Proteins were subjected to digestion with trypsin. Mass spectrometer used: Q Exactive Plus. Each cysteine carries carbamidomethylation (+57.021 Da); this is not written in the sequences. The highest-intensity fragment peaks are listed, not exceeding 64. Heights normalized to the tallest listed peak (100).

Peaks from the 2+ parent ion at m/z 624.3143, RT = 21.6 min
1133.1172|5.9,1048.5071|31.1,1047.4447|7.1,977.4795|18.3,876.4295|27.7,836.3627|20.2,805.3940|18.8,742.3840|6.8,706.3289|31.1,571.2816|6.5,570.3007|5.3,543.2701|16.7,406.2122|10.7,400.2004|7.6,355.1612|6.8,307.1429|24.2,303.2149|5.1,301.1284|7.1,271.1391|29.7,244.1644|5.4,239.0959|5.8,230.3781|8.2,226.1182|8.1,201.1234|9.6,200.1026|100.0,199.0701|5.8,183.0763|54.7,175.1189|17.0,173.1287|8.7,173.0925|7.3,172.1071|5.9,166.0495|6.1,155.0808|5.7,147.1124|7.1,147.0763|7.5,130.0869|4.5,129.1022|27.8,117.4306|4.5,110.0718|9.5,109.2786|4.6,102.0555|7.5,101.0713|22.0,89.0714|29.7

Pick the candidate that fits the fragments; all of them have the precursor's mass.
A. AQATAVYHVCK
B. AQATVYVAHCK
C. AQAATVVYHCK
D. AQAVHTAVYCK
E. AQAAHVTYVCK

The answer is A, AQATAVYHVCK.

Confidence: firm
Ion assignments:
ion	m/z
y1	147.1124
y2	307.1429
y3	406.2122
y4	543.2701
y5	706.3289
y6	805.3940
y7	876.4295
y8	977.4795
y9	1048.5071
b2	200.1026
b3	271.1391
y1-H2O	129.1022
y1-NH3	130.0869
b2-NH3	183.0763
b4-NH3	355.1612
a2	172.1071
int. AT-H2O	155.0808
int. AT	173.0925
int. YH	301.1284
imm. Q	101.0713
imm. H	110.0718